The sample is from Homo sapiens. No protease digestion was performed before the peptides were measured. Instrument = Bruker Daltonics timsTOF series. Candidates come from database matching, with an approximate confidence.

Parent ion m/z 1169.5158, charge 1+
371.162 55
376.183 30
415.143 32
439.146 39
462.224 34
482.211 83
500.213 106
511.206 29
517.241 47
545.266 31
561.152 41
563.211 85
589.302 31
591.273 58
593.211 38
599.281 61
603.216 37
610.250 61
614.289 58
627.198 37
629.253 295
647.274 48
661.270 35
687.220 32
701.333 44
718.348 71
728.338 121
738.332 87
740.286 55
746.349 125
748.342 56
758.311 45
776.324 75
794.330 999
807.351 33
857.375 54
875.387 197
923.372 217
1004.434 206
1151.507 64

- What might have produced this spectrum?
  VFEPSWEEF
Posterior probability: 0.99

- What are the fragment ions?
  376.183 b(3), 500.213 EPSW internal, 610.250 y(4), 629.253 PSWEE internal, 718.348 a(6), 728.338 b(6)-H2O, 746.349 b(6), 776.324 y(6)-H2O, 794.330 y(6), 857.375 b(7)-H2O, 875.387 b(7), 923.372 y(7), 1004.434 b(8), 1151.507 p-H2O

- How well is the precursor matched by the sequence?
  The expected m/z is 1169.5150, making the error +0.7 ppm.

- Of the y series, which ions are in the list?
  y4, y6 and y7.